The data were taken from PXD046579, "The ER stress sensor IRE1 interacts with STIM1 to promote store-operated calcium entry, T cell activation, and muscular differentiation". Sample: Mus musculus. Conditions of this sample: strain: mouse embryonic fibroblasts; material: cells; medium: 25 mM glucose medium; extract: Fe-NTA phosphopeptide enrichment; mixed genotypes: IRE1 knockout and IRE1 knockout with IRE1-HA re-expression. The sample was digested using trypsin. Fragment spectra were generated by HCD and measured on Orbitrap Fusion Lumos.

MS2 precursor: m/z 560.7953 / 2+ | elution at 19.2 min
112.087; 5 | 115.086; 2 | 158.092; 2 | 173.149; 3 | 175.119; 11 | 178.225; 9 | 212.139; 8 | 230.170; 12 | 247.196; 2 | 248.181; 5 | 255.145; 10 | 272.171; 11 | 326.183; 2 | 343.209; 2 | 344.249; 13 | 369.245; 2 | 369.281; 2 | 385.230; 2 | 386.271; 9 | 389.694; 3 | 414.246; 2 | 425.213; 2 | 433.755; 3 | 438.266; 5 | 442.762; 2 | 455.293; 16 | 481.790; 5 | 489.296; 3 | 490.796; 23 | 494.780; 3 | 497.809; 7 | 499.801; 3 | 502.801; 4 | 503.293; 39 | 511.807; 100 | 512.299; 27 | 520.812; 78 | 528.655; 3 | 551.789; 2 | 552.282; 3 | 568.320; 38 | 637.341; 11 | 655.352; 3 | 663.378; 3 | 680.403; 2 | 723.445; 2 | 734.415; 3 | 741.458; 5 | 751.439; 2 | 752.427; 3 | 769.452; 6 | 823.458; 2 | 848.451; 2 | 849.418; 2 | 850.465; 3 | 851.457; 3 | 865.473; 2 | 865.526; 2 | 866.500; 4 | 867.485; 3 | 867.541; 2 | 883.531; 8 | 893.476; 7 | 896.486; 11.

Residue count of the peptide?
8 residues in total.

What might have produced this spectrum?
[TMT6plex]-RS[Phospho]PGAAPR
Confidence: 99%

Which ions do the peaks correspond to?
{"175.12": "y1", "272.17": "y2", "343.21": "y3", "414.25": "y4", "568.32": "y6", "386.27": "b1", "389.69": "b5^2+", "849.42": "b6", "425.21": "b6^2+", "158.09": "y1-17", "255.15": "y2-17", "326.18": "y3-17", "637.34": "y7-98", "455.29": "b2-98", "680.40": "b5-98", "751.44": "b6-98", "511.81": "prec-98^2+", "551.79": "prec-18^2+", "552.28": "prec-17^2+", "112.09": "R-17 immonium", "230.17": "cleaved tag"}